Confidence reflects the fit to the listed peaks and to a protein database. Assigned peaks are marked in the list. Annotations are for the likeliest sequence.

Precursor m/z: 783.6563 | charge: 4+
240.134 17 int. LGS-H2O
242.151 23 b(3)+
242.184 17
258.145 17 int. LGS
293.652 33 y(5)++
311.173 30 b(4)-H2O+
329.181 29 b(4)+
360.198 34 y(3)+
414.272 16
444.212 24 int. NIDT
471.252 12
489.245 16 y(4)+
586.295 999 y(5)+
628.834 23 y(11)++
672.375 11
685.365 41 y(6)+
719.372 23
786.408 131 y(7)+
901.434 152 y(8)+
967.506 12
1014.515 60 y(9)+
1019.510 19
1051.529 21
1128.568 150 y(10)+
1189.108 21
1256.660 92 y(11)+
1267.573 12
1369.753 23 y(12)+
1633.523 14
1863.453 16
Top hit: ALGSLDAKFQSMDAVDILKNIDTVPENAR
Confidence in the match: 90%
Elemental formula: C135H223N37O46S
Error: -0.2 ppm
Share of listed intensity explained: 91%
Protein's organism: Nitrososphaera viennensis
Order taken from the database: A1-G3, L5-I17, N27-R29

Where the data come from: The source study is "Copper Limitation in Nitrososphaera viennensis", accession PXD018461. The sample was prepared from Nitrososphaera viennensis EN76. Sample details: strain: EN76; material: cells; treatment: copper limitation (TETA chelator); time: 13 days; extract: TRIzol protein extract. enzyme=trypsin. Instrument of acquisition: Q Exactive Plus. Fragment peaks have been charge-reduced to 1+ wherever their charge could be determined.